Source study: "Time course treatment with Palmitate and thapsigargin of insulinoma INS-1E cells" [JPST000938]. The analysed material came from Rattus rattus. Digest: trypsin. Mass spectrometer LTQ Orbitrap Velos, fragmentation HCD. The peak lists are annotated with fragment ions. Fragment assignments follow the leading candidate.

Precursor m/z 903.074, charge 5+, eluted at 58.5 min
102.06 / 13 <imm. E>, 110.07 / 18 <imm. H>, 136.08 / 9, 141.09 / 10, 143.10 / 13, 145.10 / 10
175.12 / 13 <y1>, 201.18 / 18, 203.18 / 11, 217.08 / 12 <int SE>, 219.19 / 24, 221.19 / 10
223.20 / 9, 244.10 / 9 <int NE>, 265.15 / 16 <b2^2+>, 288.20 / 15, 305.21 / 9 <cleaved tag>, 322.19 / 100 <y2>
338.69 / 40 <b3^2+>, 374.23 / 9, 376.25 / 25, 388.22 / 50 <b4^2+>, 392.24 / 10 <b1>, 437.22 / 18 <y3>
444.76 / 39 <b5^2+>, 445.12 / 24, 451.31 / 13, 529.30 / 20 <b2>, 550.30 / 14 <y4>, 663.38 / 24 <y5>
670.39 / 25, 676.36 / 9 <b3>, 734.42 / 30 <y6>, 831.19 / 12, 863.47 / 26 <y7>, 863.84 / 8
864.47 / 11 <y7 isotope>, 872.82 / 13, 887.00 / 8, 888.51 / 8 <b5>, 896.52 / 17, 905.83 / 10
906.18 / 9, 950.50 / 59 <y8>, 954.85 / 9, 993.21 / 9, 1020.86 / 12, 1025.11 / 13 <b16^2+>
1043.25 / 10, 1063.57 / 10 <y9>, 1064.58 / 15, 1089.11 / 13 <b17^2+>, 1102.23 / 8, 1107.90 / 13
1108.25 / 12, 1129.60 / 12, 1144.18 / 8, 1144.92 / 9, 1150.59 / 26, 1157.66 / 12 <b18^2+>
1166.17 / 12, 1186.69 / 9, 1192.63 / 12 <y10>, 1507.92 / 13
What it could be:
1) [iTRAQ8plex]-SHFVLIAGEPLREPVVQHGPFVM[Oxidation]NTNEEISEAILDFR - 99%
Modified residues: an iTRAQ 8-plex tag on the N-terminus and oxidation on M23; Theoretical neutral mass: 4510.3262 Da; Share of listed intensity explained: 56%; Backbone bonds with an ion: 18 of 36; Precursor neutral mass: 4510.334 Da; Order not shown by the fragments: I6-V16, G19-E27